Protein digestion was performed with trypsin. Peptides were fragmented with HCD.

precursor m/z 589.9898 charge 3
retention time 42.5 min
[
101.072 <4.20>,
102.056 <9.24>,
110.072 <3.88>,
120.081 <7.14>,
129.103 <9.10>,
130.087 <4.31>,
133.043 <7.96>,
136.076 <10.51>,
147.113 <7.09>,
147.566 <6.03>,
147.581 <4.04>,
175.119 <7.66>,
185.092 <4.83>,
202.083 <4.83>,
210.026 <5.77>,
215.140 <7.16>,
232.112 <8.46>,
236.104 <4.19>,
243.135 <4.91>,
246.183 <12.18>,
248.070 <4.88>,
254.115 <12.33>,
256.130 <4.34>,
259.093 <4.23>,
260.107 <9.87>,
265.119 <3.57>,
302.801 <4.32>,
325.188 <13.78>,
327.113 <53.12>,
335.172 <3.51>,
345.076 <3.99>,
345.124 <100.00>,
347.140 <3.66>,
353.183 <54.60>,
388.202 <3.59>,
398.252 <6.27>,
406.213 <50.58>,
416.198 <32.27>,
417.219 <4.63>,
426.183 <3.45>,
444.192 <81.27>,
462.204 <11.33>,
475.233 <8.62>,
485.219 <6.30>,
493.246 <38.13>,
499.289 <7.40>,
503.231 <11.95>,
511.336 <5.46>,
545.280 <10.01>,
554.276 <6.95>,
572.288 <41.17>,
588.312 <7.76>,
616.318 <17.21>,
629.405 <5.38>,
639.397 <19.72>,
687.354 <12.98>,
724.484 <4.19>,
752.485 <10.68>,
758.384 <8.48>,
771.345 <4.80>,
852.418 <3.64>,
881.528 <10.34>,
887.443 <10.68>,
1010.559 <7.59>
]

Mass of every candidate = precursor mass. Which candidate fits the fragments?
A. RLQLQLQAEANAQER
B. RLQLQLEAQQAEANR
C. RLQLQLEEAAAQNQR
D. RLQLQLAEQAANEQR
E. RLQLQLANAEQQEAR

RLQLQLEEAAAQNQR, labeled C.

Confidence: confident, 99%
Peaks accounted for:
| m/z | ion |
|---|---|
| 175.119 | y1 |
| 417.219 | y3 |
| 545.280 | y4 |
| 616.318 | y5 |
| 687.354 | y6 |
| 758.384 | y7 |
| 887.443 | y8 |
| 398.252 | b3 |
| 511.336 | b4 |
| 639.397 | b5 |
| 752.485 | b6 |
| 881.528 | b7 |
| 1010.559 | b8 |
| 724.484 | a6 |
| 101.072 | immonium Q |
| 102.056 | immonium E |